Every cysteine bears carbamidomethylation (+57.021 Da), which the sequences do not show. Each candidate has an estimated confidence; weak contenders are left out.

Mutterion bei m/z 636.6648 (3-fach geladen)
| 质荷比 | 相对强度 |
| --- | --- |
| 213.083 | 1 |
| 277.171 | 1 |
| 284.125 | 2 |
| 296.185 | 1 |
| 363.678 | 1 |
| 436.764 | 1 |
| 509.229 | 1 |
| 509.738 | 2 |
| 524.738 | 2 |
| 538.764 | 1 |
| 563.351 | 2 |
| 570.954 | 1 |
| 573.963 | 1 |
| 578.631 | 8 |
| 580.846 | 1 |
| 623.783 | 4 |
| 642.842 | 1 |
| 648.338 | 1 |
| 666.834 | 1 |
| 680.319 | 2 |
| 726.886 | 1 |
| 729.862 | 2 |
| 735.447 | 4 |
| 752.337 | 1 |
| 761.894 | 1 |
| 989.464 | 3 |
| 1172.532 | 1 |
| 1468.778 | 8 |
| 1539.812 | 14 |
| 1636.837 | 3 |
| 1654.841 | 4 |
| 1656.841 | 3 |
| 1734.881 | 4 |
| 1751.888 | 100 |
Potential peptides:
- GVPDAPSHFQHTAGLVFK: good, 90%
Theoretical neutral mass: 1906.9690 Da; Error: +1.9 ppm; Share of listed intensity explained: 78%; Backbone bonds with an ion: 7 of 17; Peptide ends: one end was not made by the enzyme; Residues whose order the peaks leave open: G1-V2, P6-S7, H8-H11, T12-A13, G14-K18
Ion assignments: 284.125 [int. PDA], 509.738 [b(10)-H2O 2+], 563.351 [y(5)], 642.842 [y(11) 2+], 735.447 [y(7)], 761.894 [y(14)-NH3 2+], 1468.778 [y(13)], 1539.812 [y(14)], 1636.837 [y(15)-H2O], 1654.841 [y(15)], 1734.881 [y(16)-NH3], 1751.888 [y(16)]

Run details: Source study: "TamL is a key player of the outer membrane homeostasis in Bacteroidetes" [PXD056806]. Taxon: Flavobacterium johnsoniae. Conditions of this sample: medium: CYE medium. For digestion, trypsin was used. Data were collected on timsTOF Pro.